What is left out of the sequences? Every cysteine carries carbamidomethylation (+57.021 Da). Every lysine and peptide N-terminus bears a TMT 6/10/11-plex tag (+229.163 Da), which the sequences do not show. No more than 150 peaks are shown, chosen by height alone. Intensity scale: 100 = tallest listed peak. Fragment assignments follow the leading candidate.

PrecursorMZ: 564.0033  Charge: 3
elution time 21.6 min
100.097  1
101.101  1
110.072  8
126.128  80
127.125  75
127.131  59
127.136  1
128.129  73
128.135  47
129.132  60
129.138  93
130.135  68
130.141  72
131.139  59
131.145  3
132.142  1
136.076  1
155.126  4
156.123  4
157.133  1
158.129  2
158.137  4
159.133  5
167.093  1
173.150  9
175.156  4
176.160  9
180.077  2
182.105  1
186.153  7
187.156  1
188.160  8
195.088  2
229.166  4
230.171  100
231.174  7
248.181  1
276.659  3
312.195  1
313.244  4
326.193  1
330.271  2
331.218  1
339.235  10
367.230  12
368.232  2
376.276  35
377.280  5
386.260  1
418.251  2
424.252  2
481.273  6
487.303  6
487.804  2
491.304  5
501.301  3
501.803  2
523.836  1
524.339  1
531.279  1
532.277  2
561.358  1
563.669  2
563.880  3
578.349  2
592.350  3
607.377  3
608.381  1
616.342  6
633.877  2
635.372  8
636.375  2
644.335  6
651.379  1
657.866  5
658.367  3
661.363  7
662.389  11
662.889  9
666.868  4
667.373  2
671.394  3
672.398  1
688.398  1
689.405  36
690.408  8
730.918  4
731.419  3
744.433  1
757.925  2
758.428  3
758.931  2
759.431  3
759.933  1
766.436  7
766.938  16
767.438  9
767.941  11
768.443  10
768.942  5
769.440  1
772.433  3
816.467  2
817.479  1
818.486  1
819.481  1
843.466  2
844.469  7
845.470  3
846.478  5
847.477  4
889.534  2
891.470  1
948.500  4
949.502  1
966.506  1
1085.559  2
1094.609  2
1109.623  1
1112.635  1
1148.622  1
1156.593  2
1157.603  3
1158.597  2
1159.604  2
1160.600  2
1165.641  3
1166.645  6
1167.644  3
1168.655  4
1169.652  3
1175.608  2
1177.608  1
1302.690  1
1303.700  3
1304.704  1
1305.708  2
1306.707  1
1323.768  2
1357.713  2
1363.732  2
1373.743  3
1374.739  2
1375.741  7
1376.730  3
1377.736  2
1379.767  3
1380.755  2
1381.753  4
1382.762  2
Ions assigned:
m/z 376.276: y(1) +K
m/z 491.304: y(2) +D
m/z 592.350: y(3) +T
m/z 689.405: y(4) +P
m/z 523.836: y(5)²⁺ +K
m/z 633.877: y(7)²⁺ +GY
m/z 1323.768: y(8) +G
m/z 662.389: y(8)²⁺
m/z 367.230: b(1) +H
m/z 424.252: b(2) +G
m/z 481.273: b(3) +G
m/z 644.335: b(4) +Y
m/z 501.301: b(5)²⁺ +K
m/z 657.866: b(8)²⁺ +PTD
m/z 671.394: y(4)-H2O
m/z 339.235: a(1)
m/z 616.342: a(4)
m/z 578.349: int(GYK)
m/z 635.372: int(GGYK)
m/z 110.072: immonium H
m/z 136.076: immonium Y
m/z 230.171: whole tag
m/z 126.128: tag reporter
m/z 127.125: tag reporter
m/z 127.131: tag reporter
m/z 127.136: tag reporter
m/z 128.129: tag reporter
m/z 128.135: tag reporter
m/z 129.132: tag reporter
m/z 129.138: tag reporter
m/z 130.135: tag reporter
m/z 130.141: tag reporter
m/z 131.139: tag reporter
m/z 131.145: tag reporter
m/z 132.142: tag reporter+i
m/z 231.174: whole tag+i
m/z 368.232: b(1)+i
m/z 377.280: y(1)+i
m/z 501.803: b(5)²⁺+i
m/z 524.339: y(5)²⁺+i
m/z 636.375: int(GGYK)+i
m/z 658.367: b(8)²⁺+i
m/z 662.889: y(8)²⁺+i
m/z 672.398: y(4)-H2O+i
m/z 690.408: y(4)+i
Candidates, best first: {"HGGYKPTDK": 0.99}
Modified residues: only the fixed ones; Elemental formula: C68[13C]12H127N16[15N]3O20; Precursor error: +3.7 ppm; Bond coverage: 8 of 8; Source protein: Creatine kinase M-type (Ckm, P07310); Position in protein: 97-105; Taxon: Mus musculus; Observed mass: 1688.988 Da; Order not fixed by the main ion series: none

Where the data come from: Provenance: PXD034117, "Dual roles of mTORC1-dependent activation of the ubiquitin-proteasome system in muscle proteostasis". This one is from Mus musculus. Experimental condition: material: skeletal muscle. Proteolytic enzyme: trypsin. Acquired on Q Exactive HF.